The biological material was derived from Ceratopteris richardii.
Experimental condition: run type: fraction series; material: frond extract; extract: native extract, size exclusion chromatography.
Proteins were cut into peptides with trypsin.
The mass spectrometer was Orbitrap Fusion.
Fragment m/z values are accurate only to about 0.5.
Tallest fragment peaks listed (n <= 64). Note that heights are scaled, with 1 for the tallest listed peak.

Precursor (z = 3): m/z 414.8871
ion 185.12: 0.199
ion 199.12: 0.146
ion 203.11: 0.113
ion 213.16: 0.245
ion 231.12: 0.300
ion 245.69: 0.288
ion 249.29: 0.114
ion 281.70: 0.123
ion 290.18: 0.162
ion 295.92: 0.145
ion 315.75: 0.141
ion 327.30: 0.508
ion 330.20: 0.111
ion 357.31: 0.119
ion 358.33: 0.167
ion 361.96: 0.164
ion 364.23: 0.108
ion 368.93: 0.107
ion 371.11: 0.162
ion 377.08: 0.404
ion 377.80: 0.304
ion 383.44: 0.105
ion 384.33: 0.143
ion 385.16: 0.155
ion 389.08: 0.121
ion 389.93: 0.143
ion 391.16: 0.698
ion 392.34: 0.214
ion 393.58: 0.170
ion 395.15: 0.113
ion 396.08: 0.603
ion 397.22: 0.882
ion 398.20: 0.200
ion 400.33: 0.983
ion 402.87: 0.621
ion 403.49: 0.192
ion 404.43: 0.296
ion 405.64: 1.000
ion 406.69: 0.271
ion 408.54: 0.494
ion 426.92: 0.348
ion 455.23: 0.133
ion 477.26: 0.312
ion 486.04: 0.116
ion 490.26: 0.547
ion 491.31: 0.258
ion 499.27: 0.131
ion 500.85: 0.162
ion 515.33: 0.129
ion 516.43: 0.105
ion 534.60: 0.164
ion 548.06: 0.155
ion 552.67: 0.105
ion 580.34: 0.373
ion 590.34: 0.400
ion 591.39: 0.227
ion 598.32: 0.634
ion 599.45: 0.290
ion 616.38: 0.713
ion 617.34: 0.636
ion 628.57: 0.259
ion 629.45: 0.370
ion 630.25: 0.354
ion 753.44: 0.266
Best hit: EHLPIYVTDR
Chance of being right: 0.99
Alternative assignments: nothing close
Monoisotopic mass: 1241.6404 Da
Explained intensity: 21%
Order not fixed by the main ion series: E1-I5, D9-R10
Assigned peaks: 391.16 y3, 490.26 y4, 327.30 y5^2+, 377.08 b6^2+, 590.34 b5, 426.92 b7^2+, 477.26 b4 or b8^2+, 753.44 b6, 392.34 y3 iso1, 290.18 y2, 295.92 b5^2+